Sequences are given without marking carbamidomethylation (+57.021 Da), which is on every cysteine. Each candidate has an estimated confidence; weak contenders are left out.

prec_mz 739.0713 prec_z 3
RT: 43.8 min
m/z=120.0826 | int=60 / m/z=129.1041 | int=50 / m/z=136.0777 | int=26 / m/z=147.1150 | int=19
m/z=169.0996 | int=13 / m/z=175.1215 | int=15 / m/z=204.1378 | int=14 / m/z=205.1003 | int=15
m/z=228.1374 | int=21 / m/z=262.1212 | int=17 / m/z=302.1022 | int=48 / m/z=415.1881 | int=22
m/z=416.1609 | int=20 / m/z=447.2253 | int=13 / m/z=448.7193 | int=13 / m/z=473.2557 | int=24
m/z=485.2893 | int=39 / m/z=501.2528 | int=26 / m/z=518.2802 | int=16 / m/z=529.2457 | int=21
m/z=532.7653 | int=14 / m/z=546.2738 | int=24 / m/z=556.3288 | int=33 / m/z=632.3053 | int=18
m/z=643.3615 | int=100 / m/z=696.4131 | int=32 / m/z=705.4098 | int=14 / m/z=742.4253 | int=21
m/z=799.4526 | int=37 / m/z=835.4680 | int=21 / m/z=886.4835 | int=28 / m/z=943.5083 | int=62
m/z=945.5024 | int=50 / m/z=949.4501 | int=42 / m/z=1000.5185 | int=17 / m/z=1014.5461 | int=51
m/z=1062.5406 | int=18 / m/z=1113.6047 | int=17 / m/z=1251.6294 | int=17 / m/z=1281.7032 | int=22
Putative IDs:
* FGGGNILM(+15.99)KPAVAGSGVSAGGPVR | 99%
PTMs: oxidation on M8
Error: +15.4 ppm
Intensity explained: 59%
Backbone bonds with an ion: 15 of 23
Observed mass: 2214.192 Da
Residues the ladder does not order: F1-G2, G4-I6, L7-M8, P10-A11, G20-V23
Assignments: 175.1215 -> y1+, 485.2893 -> y5+, 556.3288 -> y6+, 643.3615 -> y7+, 742.4253 -> y8+, 799.4526 -> y9+, 886.4835 -> y10+, 943.5083 -> y11+, 1014.5461 -> y12+, 1113.6047 -> y13+, 1281.7032 -> y15+, 705.4098 -> y16++, 835.4680 -> y18++, 205.1003 -> b2+, 262.1212 -> b3+, 546.2738 -> b6+, 416.1609 -> b5-NH3+, 529.2457 -> b6-NH3+, 518.2802 -> a6+, 169.0996 -> int. PA, 228.1374 -> int. NI, 120.0826 -> immonium F

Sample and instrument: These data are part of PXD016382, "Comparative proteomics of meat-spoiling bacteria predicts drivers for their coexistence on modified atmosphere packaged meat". Experimental condition: material: bacterial cells; medium: meat simulation medium; time: exponential growth phase. Peptides were produced with trypsin as the protease. Tandem mass spectra were obtained on Q Exactive HF-X by means of HCD fragmentation.